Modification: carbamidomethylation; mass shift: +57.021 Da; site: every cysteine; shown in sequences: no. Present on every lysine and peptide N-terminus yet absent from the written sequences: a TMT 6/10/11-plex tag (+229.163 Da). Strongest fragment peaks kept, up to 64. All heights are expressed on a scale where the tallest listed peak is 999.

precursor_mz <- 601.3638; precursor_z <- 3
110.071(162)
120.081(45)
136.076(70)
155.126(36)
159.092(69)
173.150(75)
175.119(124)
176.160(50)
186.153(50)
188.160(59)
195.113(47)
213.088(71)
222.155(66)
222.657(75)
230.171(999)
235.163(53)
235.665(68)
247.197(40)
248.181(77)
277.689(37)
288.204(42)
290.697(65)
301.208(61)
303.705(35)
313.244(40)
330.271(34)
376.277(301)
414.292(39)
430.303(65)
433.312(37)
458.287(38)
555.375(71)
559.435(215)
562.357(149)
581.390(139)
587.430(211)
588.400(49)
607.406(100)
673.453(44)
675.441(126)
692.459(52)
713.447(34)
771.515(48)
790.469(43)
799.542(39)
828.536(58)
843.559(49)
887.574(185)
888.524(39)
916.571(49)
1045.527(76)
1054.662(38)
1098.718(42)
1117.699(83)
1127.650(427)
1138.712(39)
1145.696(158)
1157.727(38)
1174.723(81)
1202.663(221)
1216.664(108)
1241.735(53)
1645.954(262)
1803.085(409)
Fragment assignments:
| m/z | ion |
|---|---|
| 230.171 | whole tag |
| 1127.650 | b7 |
| 376.277 | y1 |
| 559.435 | a1 |
| 587.430 | b1 |
| 562.357 | y2 |
| 675.441 | y3 |
| 159.092 | imm(W) |
| 828.536 | b4 |
| 771.515 | b3 |
| 790.469 | y4 |
| 458.287 | b5++ |
Best hit: KPSGSPDLWK
ID confidence: 0.99
Alternative assignments: nothing close
Formula: C75[13C]12H139N16[15N]3O21
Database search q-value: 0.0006
Organism: Homo sapiens
Order taken from the database: P2-S3

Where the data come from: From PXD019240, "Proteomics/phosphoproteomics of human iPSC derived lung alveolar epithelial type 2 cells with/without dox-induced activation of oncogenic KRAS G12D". Sample origin: Homo sapiens. Conditions of this sample: strain: iPSC line with NKX2-1 GFP and SFTPC tdTomato reporters; material: iPSC-derived alveolar epithelial type 2 cells; genotype: doxycycline-inducible KRAS G12D in AAVS1; extract: whole proteome; tmt mix: doxycycline vs vehicle. Digestion was done with trypsin. Instrument for these spectra: Q Exactive HF-X. Charge deconvolution was applied to those fragments whose charge was readable.